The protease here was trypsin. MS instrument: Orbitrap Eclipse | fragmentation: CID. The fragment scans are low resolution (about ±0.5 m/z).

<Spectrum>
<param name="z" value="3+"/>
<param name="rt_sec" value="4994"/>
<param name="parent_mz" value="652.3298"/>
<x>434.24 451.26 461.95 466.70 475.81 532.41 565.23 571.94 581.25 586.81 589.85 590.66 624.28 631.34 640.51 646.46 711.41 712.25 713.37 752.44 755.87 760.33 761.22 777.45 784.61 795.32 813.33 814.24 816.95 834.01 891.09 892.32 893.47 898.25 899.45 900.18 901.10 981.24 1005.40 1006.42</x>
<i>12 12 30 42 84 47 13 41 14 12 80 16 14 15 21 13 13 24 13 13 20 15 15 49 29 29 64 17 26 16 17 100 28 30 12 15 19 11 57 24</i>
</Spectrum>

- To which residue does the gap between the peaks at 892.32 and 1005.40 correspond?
  Here the gap is 113.08, a match for leucine or isoleucine (L/I) with its residue mass of 113.08.

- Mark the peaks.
  434.24 b1; 475.81 b5^2+; 532.41 b6^2+; 565.23 b2; 571.94 y9^2+; 589.85 b7^2+; 646.46 precursor-H2O^3+; 712.25 b3; 713.37 b3 13C; 752.44 y12-H2O^2+; 760.33 y6-NH3; 761.22 y12^2+; 777.45 y6; 784.61 b10^2+; 795.32 b4-H2O; 813.33 b4; 814.24 b4 13C; 834.01 b11^2+; 891.09 b12^2+; 892.32 y7; 893.47 y7 13C; 1005.40 y8; 1006.42 y8 13C

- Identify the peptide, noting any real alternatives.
  1. (tmtpro)-EMFTHLDQNFVNR (99%)

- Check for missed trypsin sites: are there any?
  Missed sites: 0.

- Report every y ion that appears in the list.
  y6, y7, y8, y9 and y12.

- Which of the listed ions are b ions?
  b1, b2, b3, b4, b5, b6, b7, b10, b11 and b12.

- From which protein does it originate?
  Cytochrome P450 2J5 (Cyp2j5, O54749), residues 99 to 111.